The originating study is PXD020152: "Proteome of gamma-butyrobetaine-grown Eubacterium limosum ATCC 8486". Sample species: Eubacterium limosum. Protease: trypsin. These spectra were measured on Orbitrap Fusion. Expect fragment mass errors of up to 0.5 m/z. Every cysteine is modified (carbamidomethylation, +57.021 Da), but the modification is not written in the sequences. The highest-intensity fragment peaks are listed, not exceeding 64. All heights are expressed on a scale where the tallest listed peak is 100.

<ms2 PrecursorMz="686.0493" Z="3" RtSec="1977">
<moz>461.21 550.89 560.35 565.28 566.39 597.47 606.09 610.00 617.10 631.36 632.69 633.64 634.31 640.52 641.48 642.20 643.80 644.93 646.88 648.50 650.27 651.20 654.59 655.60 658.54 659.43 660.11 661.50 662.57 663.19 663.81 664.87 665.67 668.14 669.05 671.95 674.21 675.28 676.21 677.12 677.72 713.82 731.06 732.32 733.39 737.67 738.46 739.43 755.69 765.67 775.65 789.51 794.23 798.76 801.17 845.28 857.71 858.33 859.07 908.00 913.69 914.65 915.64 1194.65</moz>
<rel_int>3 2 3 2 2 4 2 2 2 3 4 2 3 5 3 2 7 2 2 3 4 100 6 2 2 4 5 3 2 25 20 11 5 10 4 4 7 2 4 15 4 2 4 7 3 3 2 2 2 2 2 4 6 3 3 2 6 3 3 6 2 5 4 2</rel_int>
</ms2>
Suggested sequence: EIVQLLEDRDITAVGISGK
ID confidence: secure
Monoisotopic mass: 2055.1212 Da
Mass error: +2.4 ppm
Matched intensity: 12%
Bond coverage: 4 of 18
Protein match: Acetylglutamate kinase (argB, A0AAC9W4K4)
Protein positions: 114-132
Species: Eubacterium limosum
Observed mass: 2055.126 Da
Order not fixed by the main ion series: E1-I11, G15-K19
Peak annotations: 461.21 (y5), 560.35 (y6), 631.36 (y7), 663.19 (b11 2+), 732.32 (y8), 733.39 (y8 13C)